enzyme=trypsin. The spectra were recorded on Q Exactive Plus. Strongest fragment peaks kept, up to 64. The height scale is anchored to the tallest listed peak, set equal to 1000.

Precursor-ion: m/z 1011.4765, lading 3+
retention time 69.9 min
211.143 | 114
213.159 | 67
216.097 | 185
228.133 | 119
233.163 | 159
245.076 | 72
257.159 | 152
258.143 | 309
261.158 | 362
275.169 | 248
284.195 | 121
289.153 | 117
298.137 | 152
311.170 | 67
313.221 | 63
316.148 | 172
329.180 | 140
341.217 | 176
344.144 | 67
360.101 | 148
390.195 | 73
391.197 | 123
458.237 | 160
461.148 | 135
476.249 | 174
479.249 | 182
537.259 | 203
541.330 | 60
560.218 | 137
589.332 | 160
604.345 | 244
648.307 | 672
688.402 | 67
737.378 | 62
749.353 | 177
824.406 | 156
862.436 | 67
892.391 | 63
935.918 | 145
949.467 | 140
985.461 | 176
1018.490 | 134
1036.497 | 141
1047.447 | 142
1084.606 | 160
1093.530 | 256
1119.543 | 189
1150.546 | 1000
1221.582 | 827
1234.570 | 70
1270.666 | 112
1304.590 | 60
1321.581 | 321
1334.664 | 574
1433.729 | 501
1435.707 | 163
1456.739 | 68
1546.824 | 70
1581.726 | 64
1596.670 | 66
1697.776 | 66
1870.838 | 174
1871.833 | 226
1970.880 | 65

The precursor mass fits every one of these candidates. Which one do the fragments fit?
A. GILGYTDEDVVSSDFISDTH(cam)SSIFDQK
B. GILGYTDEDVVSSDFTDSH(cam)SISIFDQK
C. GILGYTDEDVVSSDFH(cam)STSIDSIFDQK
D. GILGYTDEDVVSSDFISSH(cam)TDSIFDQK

A, that is, GILGYTDEDVVSSDFISDTH(cam)SSIFDQK. Compare the matched b and y ions: 15 for A, 10 for B, 10 for C and 12 for D.

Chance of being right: 90%
Annotation:
y11+ 1321.581
y2-NH3+ 258.143
y2+ 275.169
y16+ M+1 1871.833
y4+ 537.259
y9+ 1119.543
b4+ 341.217
y17++ 985.461
y16+ 1870.838
int. ISD 316.148
y7+ 824.406
int. ISD-H2O 298.137
y2-H2O+ 257.159
int. DED 360.101
y16++ 935.918
int. TDED 461.148
y8+ 1018.490
b3+ 284.195
y3+ 390.195
y10+ 1234.570
int. EDV 344.144
y13+ 1581.726
a4+ 313.221
y15++ 892.391
y6+ 737.378
y11-NH3+ 1304.590